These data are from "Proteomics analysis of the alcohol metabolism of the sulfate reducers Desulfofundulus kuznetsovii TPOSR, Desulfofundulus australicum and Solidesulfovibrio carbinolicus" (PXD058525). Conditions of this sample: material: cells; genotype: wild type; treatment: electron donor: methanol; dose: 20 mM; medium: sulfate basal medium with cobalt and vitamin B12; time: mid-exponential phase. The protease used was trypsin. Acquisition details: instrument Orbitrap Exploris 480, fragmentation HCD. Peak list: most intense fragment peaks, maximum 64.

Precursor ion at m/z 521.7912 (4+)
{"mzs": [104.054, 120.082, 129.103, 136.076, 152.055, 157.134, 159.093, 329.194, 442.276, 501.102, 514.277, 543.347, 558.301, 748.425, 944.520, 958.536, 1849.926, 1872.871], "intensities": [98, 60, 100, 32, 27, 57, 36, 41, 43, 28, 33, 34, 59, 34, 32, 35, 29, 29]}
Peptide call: KIDNFQLVVPSTWNLGPR (tentative, 60%)
Neutral mass: 2083.136 Da
Peak annotations: imm(F) 120.082, imm(W) 159.093, y3 329.194, y4 442.276, y9^2 514.277, b8 958.536